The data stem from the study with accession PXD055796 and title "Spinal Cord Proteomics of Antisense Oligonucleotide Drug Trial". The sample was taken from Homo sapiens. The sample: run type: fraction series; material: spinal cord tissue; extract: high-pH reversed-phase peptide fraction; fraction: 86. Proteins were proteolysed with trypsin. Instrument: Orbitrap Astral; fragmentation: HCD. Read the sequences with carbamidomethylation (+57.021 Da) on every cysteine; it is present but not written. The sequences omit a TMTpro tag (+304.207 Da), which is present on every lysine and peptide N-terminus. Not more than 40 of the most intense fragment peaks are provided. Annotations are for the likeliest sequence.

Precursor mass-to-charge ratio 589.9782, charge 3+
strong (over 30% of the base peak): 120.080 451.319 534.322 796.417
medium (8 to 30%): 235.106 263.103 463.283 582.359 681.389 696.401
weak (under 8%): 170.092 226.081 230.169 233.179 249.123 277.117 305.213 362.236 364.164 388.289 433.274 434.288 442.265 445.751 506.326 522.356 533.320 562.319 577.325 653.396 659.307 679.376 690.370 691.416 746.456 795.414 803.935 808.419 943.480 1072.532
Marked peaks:
120.08  imm(F)
235.11  FD-CO internal
249.12  FE-CO internal
263.10  FD internal
277.12  FE internal
305.21  whole tag
362.24  b1
434.29  y1-NH3
451.32  y1
463.28  b2
506.33  a3
534.32  b3
582.36  y2
653.40  a4
679.38  y3-NH3
681.39  b4
696.40  y3
796.42  b5
808.42  y4-NH3
943.48  b6
1072.53  b7
Top hit: GTAFDFENMK
Confidence in the match: almost certain, 99%
Mods: only the fixed ones; Calculated monoisotopic mass: 1766.9159 Da; Mass error: -1.7 ppm; Backbone bonds with an ion: 9 of 9; Protein match: Rab GDP dissociation inhibitor alpha (GDI1, P31150); Residues: 426-435